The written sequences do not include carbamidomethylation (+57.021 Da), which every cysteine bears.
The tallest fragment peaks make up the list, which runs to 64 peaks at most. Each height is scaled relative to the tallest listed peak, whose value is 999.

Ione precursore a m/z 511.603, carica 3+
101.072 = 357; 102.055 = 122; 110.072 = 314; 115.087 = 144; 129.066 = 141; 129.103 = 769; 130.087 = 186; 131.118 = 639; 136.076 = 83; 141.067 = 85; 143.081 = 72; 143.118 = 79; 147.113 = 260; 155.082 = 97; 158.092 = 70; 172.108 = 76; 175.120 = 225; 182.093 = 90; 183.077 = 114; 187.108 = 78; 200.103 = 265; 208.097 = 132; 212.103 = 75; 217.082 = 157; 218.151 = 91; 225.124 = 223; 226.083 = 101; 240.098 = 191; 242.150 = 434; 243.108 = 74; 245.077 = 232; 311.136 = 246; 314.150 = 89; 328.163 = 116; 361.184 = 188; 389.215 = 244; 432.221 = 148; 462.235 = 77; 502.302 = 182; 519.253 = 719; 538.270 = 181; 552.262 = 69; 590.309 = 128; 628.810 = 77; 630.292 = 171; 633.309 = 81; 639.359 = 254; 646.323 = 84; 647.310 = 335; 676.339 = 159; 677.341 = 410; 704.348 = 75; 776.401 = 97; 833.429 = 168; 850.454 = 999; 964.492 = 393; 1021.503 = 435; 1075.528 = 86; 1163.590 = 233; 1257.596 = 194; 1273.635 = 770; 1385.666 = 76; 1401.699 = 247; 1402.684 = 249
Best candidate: LQQAQNPNHLGNAK
Match confidence: 99%
Theoretical neutral mass: 1531.7855 Da
Ions assigned:
101.072	imm Q
110.072	imm H
129.103	y1-H2O
130.087	y1-NH3
147.113	y1
218.151	y2
225.124	b2-NH3
242.150	b2
243.108	int(GNA)
328.163	int(QQA)
389.215	y4
502.302	y5
538.270	y10-NH3 2+
633.309	int(PNHLGN)
639.359	y6
646.323	y12 2+
833.429	y8-NH3
850.454	y8
964.492	y9
1075.528	y10-NH3
1163.590	y11
1402.684	y13-NH3

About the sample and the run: Taxon: Trypanosoma brucei. The sample: material: cells; time: bloodstream form. Digestion protease: trypsin. Acquisition instrument: Q Exactive. Note that fragments of known charge are reported as if singly charged.